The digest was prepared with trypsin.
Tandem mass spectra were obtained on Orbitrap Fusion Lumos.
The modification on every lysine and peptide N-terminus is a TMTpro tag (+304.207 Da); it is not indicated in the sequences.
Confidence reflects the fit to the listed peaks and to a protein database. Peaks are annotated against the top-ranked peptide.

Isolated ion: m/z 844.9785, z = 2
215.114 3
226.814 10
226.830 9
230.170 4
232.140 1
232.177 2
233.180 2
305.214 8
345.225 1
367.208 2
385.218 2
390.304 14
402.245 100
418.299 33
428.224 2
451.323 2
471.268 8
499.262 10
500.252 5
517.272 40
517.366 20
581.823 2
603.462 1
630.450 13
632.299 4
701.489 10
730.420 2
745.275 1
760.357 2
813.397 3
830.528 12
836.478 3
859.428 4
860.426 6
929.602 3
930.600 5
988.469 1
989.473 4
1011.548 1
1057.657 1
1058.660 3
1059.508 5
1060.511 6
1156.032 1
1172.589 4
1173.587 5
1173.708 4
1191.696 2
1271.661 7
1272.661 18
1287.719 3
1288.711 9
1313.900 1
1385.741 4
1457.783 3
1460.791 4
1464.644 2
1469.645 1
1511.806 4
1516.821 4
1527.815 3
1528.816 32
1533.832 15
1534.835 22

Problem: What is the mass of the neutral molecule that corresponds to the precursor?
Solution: 1687.942 Da, calculated as (m/z − 1.00728) × 2.

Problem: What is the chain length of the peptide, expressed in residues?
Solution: 13 residues in total.

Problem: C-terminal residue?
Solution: R (arginine).

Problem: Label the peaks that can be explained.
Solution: 232.140 [y2 +GR]; 345.225 [y3 +I]; 402.245 [y4 +G]; 517.272 [y5 +N[Deamidated]]; 632.299 [y6 +D]; 760.357 [y7 +Q]; 859.428 [y8 +V]; 988.469 [y9 +E]; 1059.508 [y10 +A]; 1172.589 [y11 +L]; 1271.661 [y12 +V]; 418.299 [b1 +I]; 517.366 [b2 +V]; 630.450 [b3 +L]; 701.489 [b4 +A]; 830.528 [b5 +E]; 929.602 [b6 +V]; 1057.657 [b7 +Q]; 1287.719 [b9 +DN[Deamidated]]; 215.114 [y2-NH3]; 385.218 [y4-NH3]; 500.252 [y5-NH3]; 390.304 [a1]; 305.214 [intact tag]; 1060.511 [y10 isotope]; 1173.587 [y11 isotope]

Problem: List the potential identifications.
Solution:
1. IVLAEVQDN[Deamidated]GIGR (very high)

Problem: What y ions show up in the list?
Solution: y2, y3, y4, y5, y6, y7, y8, y9, y10, y11 and y12.

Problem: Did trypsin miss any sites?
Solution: Missed sites: 0.

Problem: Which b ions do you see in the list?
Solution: b1, b2, b3, b4, b5, b6, b7 and b9.

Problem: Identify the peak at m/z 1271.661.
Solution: The peak at m/z 1271.661 belongs to y12, i.e. the last 12 residues (VLAEVQDNGIGR), charge 1+.